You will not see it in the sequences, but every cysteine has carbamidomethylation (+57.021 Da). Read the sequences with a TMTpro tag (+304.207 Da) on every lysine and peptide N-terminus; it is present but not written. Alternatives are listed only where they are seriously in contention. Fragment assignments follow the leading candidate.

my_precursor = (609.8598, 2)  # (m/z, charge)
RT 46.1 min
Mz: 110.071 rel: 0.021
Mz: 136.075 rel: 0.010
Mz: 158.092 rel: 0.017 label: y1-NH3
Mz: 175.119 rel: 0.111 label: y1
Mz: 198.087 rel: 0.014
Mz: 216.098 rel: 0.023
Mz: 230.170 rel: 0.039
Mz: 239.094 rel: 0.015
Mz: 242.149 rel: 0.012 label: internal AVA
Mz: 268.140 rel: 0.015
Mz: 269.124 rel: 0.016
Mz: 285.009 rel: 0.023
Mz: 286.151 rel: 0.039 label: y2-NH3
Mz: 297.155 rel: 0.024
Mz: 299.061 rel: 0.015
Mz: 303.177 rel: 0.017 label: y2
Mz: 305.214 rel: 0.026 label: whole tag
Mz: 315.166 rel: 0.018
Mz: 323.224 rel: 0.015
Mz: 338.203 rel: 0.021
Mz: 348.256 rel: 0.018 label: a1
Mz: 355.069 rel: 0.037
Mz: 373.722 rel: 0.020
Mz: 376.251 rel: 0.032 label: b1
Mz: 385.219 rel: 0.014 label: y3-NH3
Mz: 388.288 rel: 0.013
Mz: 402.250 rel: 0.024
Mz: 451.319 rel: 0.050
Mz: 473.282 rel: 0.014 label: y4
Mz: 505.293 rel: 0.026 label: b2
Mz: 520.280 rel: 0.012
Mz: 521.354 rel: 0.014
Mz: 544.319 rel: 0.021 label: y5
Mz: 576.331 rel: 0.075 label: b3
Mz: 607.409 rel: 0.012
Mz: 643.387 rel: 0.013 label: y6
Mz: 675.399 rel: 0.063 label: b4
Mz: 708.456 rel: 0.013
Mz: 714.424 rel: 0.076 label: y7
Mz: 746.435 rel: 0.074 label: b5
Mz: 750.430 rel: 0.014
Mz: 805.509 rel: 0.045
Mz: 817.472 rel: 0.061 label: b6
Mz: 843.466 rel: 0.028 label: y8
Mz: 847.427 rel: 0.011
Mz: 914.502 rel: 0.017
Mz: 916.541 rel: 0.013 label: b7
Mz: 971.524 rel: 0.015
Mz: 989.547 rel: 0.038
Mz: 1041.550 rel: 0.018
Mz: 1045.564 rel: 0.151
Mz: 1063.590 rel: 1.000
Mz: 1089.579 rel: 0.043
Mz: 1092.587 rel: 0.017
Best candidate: AEAVAAVQR
Reliability: near certain
Formula: C46[13C]7H92N14[15N]2O16
Calculated monoisotopic mass: 1217.7053 Da
Mass error: -0.2 ppm
Share of listed intensity explained: 29%
Backbone bonds with an ion: 8 of 8
Source protein: Rab GTPase-binding effector protein 2 (Rabep2, Q91WG2)
Precursor neutral mass: 1217.705 Da
Order taken from the database: none

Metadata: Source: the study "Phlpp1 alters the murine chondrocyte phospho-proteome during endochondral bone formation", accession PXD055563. Derived from Mus musculus. Recorded for this sample: material: chondrocytes; extract: total protein (unenriched); fraction: 09. Digestion of the proteins employed trypsin. Acquired on Orbitrap Fusion Lumos.